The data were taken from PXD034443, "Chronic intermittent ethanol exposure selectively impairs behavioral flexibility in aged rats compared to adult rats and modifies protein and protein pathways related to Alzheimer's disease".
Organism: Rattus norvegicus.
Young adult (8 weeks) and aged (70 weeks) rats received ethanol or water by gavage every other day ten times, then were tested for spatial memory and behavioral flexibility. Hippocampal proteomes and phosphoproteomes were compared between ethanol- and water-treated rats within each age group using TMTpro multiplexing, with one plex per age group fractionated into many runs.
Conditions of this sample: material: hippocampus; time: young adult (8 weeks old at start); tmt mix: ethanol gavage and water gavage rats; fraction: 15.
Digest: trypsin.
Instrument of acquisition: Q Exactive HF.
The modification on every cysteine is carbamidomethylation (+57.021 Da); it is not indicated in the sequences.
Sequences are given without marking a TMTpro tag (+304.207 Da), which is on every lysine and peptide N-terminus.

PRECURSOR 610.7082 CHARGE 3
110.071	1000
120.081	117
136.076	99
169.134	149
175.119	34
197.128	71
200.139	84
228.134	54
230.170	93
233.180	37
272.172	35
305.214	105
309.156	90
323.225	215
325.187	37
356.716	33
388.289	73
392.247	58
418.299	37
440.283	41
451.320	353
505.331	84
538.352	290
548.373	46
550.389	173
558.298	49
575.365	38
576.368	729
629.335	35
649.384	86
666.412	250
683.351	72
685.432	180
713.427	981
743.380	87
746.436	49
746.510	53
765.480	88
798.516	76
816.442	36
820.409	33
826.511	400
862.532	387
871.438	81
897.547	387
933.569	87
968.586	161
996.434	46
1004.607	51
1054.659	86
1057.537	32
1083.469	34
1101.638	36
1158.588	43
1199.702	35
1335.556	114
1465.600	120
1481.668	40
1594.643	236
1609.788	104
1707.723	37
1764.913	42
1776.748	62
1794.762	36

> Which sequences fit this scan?
SLAHLAAPVQSK, probability 99%

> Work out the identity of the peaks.
| m/z | ion |
|---|---|
| 451.320 | y1 |
| 538.352 | y2 |
| 666.412 | y3 |
| 765.480 | y4 |
| 862.532 | y5 |
| 933.569 | y6 |
| 1004.607 | y7 |
| 392.247 | b1 |
| 505.331 | b2 |
| 576.368 | b3 |
| 713.427 | b4 |
| 826.511 | b5 |
| 897.547 | b6 |
| 968.586 | b7 |
| 649.384 | y3-NH3 |
| 548.373 | a3 |
| 685.432 | a4 |
| 798.516 | a5 |
| 169.134 | internal PV-CO |
| 197.128 | internal PV |
| 200.139 | internal VQ-CO |
| 228.134 | internal VQ |
| 325.187 | internal PVQ |
| 110.071 | immonium H |
| 305.214 | tag ion |